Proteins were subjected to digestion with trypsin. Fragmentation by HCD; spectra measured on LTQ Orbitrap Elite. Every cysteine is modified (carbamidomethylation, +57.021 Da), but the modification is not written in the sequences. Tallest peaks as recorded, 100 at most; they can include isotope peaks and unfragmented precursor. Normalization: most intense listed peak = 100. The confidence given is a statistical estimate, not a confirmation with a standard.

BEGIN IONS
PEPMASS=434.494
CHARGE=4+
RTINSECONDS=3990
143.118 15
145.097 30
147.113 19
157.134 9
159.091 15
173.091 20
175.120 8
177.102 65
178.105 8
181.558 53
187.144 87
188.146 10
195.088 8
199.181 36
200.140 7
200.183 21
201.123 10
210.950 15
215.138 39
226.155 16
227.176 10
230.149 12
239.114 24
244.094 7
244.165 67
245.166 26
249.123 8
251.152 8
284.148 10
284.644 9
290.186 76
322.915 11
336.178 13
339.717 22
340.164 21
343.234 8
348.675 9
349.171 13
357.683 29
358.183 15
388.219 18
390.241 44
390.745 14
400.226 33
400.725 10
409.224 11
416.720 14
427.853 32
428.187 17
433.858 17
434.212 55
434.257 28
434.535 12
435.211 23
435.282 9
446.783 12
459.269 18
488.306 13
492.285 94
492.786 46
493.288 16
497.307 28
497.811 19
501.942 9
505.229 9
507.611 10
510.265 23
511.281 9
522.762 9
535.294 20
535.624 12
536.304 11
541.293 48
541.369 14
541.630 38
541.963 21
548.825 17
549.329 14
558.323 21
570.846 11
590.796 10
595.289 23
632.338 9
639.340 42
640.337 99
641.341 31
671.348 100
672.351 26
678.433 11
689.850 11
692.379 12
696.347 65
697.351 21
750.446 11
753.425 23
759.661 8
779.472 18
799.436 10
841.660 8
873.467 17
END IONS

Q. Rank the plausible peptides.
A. LTHNEFTITHVVVPK
Certainty: confident

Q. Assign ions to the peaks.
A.
* 147.113 = y1
* 187.144 = a2
* 188.146 = a2 M+1
* 215.138 = b2
* 226.155 = y2-18
* 244.165 = y2
* 245.166 = y2 M+1
* 339.717 = y6(2+)
* 343.234 = y3
* 390.241 = y7(2+)
* 390.745 = y7(2+) M+1
* 446.783 = y8(2+)
* 488.306 = y9-18(2+)
* 497.307 = y9(2+)
* 497.811 = y9(2+) M+1
* 507.611 = y13(3+)
* 541.293 = y14(3+)
* 541.369 = y5
* 541.630 = y14(3+) M+1
* 541.963 = y14(3+) M+2
* 570.846 = y10(2+)
* 678.433 = y6
* 692.379 = y12(2+)
* 779.472 = y7

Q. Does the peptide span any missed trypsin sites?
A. No.

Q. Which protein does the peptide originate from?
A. AMSH-like protease (Stambpl1, Q76N33), residues 301 to 315.

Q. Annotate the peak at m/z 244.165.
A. Identity of m/z 244.165: y2 - the last 2 residues (PK), charge 1+.

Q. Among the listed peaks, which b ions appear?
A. b2.